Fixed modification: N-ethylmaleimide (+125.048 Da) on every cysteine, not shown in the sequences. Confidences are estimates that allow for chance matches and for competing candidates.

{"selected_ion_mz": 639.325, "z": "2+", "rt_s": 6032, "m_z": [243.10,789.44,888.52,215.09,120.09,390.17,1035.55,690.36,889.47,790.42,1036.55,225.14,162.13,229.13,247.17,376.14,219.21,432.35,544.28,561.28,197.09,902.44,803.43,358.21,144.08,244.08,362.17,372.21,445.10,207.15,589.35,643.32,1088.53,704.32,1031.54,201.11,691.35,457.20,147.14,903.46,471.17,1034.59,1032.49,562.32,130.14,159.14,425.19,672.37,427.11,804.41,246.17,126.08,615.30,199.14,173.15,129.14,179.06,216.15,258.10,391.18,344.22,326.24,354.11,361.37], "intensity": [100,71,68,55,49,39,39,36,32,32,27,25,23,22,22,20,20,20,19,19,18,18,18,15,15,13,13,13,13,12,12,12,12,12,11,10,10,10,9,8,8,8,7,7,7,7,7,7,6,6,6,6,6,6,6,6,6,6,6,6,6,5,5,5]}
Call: [+42.0106]-EAFVVEEWVK
ID confidence: 0.80
Next best: none in contention
Marked peaks: {"147.14": "y1", "246.17": "y2", "432.35": "y3", "561.28": "y4", "690.36": "y5", "789.44": "y6", "888.52": "y7", "445.10": "y7++", "1035.55": "y8", "243.10": "b2", "390.17": "b3", "1032.49": "b8", "129.14": "y1-H2O", "130.14": "y1-NH3", "229.13": "y2-NH3", "544.28": "y4-NH3", "672.37": "y5-H2O", "1088.53": "y9-H2O", "225.14": "b2-H2O", "372.21": "b3-H2O", "471.17": "b4-H2O", "144.08": "a1", "215.09": "a2", "362.17": "a3", "120.09": "imm(F)", "159.14": "imm(W)", "391.18": "b3 M+1", "562.32": "y4 M+1", "691.35": "y5 M+1", "790.42": "y6 M+1", "889.47": "y7 M+1", "1036.55": "y8 M+1"}

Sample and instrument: The study covers Homo sapiens and Mus musculus. Experimental condition: extract: in-gel tryptic digest. Proteins were cut into peptides with trypsin. The mass spectrometer used was Orbitrap Fusion Lumos, with HCD as the fragmentation method. Low-resolution MS/MS; allow 0.5 m/z on fragment masses.